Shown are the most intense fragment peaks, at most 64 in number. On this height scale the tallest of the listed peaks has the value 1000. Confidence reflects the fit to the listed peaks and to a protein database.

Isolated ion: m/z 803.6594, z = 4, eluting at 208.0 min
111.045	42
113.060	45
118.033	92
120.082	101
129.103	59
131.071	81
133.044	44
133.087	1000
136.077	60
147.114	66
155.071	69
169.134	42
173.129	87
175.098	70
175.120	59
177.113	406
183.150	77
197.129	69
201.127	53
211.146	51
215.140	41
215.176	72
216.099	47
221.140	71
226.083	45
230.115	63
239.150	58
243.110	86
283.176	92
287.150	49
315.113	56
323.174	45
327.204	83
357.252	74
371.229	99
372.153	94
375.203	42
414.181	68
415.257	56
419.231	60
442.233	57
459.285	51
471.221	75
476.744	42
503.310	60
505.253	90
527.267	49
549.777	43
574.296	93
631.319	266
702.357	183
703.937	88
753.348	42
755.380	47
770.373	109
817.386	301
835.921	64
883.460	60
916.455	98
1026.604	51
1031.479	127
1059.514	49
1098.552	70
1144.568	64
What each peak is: {"133.044": "immonium C(cam)", "175.120": "y1", "216.099": "int(SGA)", "226.083": "b2-NH3", "243.110": "b2", "315.113": "int(PGC[Carbamidomethyl])", "372.153": "b3", "414.181": "int(PGC[Carbamidomethyl]V)", "471.221": "b4", "527.267": "int(PGC[Carbamidomethyl]VL)", "574.296": "y5", "631.319": "y6", "702.357": "y7", "753.348": "b7-NH3", "770.373": "b7", "817.386": "y8", "835.921": "y16²⁺", "883.460": "b8", "916.455": "y9", "1031.479": "y10", "1098.552": "b11", "1144.568": "y11"}
Assignment: NQEVIDAISGAITQTPGC[Carbamidomethyl]VLLDVDAGPSTNR (high)
Theoretical neutral mass: 3210.5827 Da | Matched intensity: 35% | Species: Homo sapiens

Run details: Sampled organism(s): Homo sapiens. The sample: method: Q Exactive, LC-MS/MS. Digestion of the proteins employed trypsin. Fragmentation mode: HCD.